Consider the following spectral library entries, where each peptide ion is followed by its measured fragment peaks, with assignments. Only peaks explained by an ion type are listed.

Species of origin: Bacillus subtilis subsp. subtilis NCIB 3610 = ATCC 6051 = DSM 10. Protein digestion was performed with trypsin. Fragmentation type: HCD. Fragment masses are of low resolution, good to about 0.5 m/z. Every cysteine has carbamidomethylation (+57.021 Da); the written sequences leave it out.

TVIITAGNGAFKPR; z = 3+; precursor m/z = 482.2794
  1018.5 24 [y10]
  917.4 15 [y9]
  847.3 14 [y8 isotope]
  846.4 21 [y8]
  566.4 33 [y11^2]
  547.3 13 [y4]
  510.1 100 [y10^2]
  423.8 22 [y8^2]
  314.2 15 [b3]
  272.2 26 [y2]
  201.1 92 [b2]
P(correct): 0.99

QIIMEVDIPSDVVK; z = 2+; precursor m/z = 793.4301
  971.4 16 [y9]
  872.3 22 [y8]
  757.3 24 [y7]
  644.2 79 [y6]
  468.2 17 [b4-H2O]
  355.2 39 [b3]
  345.2 21 [y3]
  338.2 42 [b3-NH3]
  337.2 19 [b3-H2O]
  246.2 22 [y2]
  242.1 63 [b2]
  229.0 14 [y2-NH3]
  224.1 32 [b2-H2O]
  214.2 100 [a2]
P(correct): 0.99

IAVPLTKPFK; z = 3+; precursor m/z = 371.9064
  831.4 11 [y7 isotope]
  830.4 21 [y7]
  734.3 5 [y6 isotope]
  733.3 17 [y6]
  715.4 3 [y6-H2O]
  621.3 7 [y5 isotope]
  620.3 22 [y5]
  603.2 2 [y5-H2O isotope]
  602.3 3 [y5-H2O]
  519.2 5 [y4]
  415.9 100 [y7^2]
  406.8 18 [y7-H2O^2]
  392.2 5 [y3 isotope]
  391.2 23 [y3]
  367.2 2 [y6^2]
  294.2 4 [y2]
P(correct): 0.99

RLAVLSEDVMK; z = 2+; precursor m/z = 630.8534
  1115.6 8 [b10 isotope]
  1114.6 16 [b10]
  1086.6 11 [y10-H2O or a10]
  984.5 13 [b9 isotope]
  983.5 26 [b9]
  974.4 3 [y9-NH3]
  885.6 25 [b8 isotope]
  884.5 100 [b8]
  741.4 3 [a7]
  708.2 2 [y6]
  640.3 6 [b6]
  553.3 14 [b5]
  525.3 3 [a5]
  492.3 5 [y4]
  440.2 9 [b4]
  412.2 2 [a4]
  377.2 13 [y3]
  341.2 3 [b3]
  278.2 32 [y2]
  260.1 6 [y2-H2O]
  242.2 3 [a2]
P(correct): 0.99

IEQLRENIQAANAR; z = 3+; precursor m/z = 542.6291
  996.5 8 [b8]
  986.5 4 [y9]
  884.4 12 [b7 isotope]
  883.3 28 [b7]
  757.1 78 [y13^2]
  748.3 29 [y13-NH3^2 or y13-H2O^2]
  743.3 4 [y7]
  692.6 100 [y12^2]
  631.3 8 [y6 isotope]
  630.3 33 [y6]
  628.5 26 [y11^2]
  613.3 12 [y6-NH3]
  571.9 11 [y10^2]
  503.2 8 [y5 isotope]
  502.2 51 [y5]
  442.2 9 [b7^2]
  432.2 4 [y4 isotope]
  431.2 19 [y4]
  414.2 4 [y4-NH3]
  371.1 5 [b3]
  360.2 7 [y3]
  243.2 21 [b2]
  215.2 29 [a2]
P(correct): 0.99